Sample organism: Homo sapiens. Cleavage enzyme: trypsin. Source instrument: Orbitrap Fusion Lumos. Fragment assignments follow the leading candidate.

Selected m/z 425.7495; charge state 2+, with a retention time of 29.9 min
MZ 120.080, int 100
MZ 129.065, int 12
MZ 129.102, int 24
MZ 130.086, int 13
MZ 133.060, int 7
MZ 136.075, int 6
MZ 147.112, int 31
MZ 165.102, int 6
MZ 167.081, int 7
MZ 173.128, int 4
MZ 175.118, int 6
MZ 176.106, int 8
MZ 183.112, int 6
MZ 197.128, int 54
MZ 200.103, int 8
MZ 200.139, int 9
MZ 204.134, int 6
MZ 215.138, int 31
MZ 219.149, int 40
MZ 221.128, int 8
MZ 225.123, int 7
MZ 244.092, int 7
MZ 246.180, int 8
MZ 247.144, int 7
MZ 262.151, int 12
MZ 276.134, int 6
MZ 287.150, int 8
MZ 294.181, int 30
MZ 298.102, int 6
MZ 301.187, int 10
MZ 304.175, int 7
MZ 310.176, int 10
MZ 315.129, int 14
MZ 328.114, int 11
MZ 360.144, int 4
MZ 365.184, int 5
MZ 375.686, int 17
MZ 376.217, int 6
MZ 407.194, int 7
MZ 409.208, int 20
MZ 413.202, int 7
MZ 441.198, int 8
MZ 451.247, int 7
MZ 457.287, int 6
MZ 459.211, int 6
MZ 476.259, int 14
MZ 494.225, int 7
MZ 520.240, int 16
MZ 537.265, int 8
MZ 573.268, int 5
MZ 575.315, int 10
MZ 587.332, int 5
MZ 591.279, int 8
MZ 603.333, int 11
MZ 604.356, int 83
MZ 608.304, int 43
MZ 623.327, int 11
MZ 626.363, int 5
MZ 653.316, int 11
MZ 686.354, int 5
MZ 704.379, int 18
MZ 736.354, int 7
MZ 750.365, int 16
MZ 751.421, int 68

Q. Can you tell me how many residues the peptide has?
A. Residues: 7.

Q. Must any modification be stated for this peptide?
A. No modifications to list.

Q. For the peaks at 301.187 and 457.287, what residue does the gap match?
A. Gap of 156.100 observed, consistent with residue mass 156.101 for arginine (R).

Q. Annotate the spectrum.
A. immonium F (120.080), y1-18 (129.102), y1-17 (130.086), y1 (147.112), y2 (204.134), a2 (219.149), b2 (247.144), y3 (301.187), internal FR (304.175), y6(2+) (376.217), internal FFR (451.247), y4 (457.287), y5-17 (587.332), y5 (604.356), b6 (704.379), y6 (751.421)

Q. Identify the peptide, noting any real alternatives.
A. {"VFFRPGK": "99%"}

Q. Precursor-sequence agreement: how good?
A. Theory gives m/z 425.7503; the error is then -2.0 ppm.